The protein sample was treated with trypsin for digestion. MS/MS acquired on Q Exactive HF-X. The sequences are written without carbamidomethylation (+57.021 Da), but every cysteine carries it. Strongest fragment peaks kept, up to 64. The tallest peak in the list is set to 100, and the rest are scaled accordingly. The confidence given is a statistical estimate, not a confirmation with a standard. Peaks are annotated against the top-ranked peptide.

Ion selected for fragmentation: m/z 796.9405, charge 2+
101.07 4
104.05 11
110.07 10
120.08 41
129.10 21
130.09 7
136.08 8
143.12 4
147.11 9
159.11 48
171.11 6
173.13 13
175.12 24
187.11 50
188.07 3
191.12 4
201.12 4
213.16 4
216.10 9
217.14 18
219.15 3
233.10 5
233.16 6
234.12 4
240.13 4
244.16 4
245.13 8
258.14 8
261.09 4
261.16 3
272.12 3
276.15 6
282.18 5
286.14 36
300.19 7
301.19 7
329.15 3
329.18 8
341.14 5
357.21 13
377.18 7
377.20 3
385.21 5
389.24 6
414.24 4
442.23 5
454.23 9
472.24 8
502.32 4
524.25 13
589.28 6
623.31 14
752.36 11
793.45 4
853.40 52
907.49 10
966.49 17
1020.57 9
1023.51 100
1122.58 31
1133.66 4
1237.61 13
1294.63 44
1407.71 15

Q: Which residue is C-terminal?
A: K, lysine.

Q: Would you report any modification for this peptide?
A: No modifications to list.

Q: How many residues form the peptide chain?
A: 14 residues.

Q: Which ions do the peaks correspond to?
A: y1 147.11; y2 276.15; y3 389.24; y4 502.32; y7 793.45; y8 907.49; y9 1020.57; y10 1133.66; b2 245.13; y1-18 129.10; y1-17 130.09; y2-18 258.14; a2 217.14; imm(M) 104.05; imm(F) 120.08

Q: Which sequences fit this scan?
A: MLTNLINSGFILEK
How sure: high, 99%
Next best: none found
Further peaks fit a co-eluting peptide: SVLGDVGITEVFSDR (2+, m/z 797.41): y1 175.12; b2 187.11; b3 300.19; b4 357.21; y3 377.18; b5 472.24; y4 524.25; y5 623.31; y6 752.36; y7 853.40; y8 966.49; y9 1023.51; y10 1122.58; y11 1237.61; y12 1294.63; y13 1407.71